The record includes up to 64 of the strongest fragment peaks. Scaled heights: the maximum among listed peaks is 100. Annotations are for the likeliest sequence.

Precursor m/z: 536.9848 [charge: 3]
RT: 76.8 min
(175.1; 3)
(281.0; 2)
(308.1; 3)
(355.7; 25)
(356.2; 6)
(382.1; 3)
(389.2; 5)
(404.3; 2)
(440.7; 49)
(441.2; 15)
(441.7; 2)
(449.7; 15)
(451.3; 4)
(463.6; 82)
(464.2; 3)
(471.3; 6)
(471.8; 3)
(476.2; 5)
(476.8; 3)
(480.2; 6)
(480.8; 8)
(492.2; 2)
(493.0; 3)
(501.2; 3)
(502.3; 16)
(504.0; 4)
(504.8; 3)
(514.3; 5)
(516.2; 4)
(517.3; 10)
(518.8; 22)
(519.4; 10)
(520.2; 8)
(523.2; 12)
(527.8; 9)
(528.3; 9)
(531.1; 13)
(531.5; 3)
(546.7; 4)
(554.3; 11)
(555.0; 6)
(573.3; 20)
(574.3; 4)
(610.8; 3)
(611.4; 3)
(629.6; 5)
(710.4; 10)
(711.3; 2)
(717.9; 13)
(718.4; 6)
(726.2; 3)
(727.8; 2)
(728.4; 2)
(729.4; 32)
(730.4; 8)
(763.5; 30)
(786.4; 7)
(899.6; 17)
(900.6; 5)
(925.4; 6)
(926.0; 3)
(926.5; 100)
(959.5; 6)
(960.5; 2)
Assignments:
m/z 175.1: y(1)
m/z 389.2: y(3)
m/z 502.3: y(4)
m/z 573.3: y(5)
m/z 710.4: y(6)
m/z 355.7: y(6)(2+)
m/z 440.7: y(8)(2+)
m/z 546.7: y(10)(2+)
m/z 404.3: b(1)
m/z 517.3: b(2)
m/z 729.4: b(4)
m/z 786.4: b(5)
m/z 899.6: b(6)
m/z 518.8: b(7)(2+)
m/z 554.3: b(8)(2+)
m/z 610.8: b(9)(2+)
m/z 717.9: b(11)(2+)
m/z 531.1: precursor-H2O(3+)
m/z 574.3: y(5) iso1
m/z 730.4: b(4) iso1
m/z 900.6: b(6) iso1
Top hit: [+304.2071]-VIPDGLHAIVDR
Estimated confidence: confident, 99%
Modified residues: a TMTpro tag on the N-terminus; Precursor mass error: +0.4 ppm; Cleavages seen: 9 of 11; Order not fixed by the main ion series: P3-D4, V10-D11

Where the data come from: The biological source of the sample is Streptomyces formicae. The sample: material: whole-cell biomass; medium: SFM agar; time: 5 days growth. Enzyme: trypsin. Mass spectrometer: Orbitrap Eclipse. Fragmentation method: CID. Fragment m/z values are accurate only to about 0.5.